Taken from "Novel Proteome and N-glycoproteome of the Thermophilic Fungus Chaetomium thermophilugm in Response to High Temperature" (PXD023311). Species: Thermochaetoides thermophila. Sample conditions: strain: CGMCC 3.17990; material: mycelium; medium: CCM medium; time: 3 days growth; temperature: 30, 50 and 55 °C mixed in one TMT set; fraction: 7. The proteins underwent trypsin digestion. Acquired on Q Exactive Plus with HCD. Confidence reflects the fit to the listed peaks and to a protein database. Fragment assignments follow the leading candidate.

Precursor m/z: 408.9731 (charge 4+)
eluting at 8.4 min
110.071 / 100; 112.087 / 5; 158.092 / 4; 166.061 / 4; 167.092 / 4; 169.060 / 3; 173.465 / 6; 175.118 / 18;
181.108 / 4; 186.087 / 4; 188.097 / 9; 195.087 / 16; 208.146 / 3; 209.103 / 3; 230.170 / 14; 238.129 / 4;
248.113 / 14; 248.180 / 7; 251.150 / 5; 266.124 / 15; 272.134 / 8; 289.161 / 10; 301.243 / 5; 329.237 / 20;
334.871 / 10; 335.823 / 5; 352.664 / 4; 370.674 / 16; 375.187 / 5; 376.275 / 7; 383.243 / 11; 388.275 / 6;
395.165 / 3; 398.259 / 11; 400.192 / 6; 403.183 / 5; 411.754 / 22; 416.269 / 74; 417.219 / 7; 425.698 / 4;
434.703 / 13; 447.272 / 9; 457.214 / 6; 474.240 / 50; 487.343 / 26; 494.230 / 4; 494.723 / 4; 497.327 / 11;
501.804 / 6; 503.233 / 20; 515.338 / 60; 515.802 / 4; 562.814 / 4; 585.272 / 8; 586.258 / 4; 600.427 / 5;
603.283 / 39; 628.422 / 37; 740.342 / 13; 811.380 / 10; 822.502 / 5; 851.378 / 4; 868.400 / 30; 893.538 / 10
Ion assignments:
  110.071 imm. H
  416.269 b2
  515.338 b3
  474.240 y4
  603.283 y5
  628.422 b4
  868.400 y8
  487.343 a3
  411.754 b6++
  329.237 b1
  503.233 y9++
  175.118 y1
  370.674 y6++
  195.087 int. HG
  266.124 int. HGA
  230.170 intact tag
  434.703 y8++
  740.342 y6
  398.259 b2-H2O
  383.243 b5++
  497.327 b3-H2O
  811.380 y7
  893.538 b7
  289.161 y2
  447.272 b7++
  585.272 y5-H2O
  272.134 y2-NH3
  417.219 y3
  400.192 y3-NH3
  457.214 y4-NH3
  388.275 a2
  403.183 int. HGAH
  301.243 a1
  335.823 y9+++
  112.087 imm. R-NH3
  600.427 a4
  822.502 b6
  251.150 int. LH
  494.723 y9-NH3++
  158.092 y1-NH3
  494.230 y9-H2O++
  186.087 int. GQ
  851.378 y8-NH3
  586.258 y5-NH3
  515.802 b8++
  181.108 int. AH-CO
  167.092 int. HG-CO
  425.698 y8-H2O++
  209.103 int. AH
  395.165 int. GAHE
Possible sequences:
1) [TMT6plex]-VSVLHGAHEGQNR | 0.99
Modifications: a TMT 6/10/11-plex tag on the N-terminus; Elemental formula: C66[13C]4H114N23[15N]O21; Error: -3.8 ppm; Matched intensity: 90%; Backbone bonds with an ion: 12 of 12; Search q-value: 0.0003; Source protein: RNA helicase (CTHT_0052410, G0SDN5); Location: 439-451; Measured neutral mass: 1631.863 Da; Order not shown by the fragments: none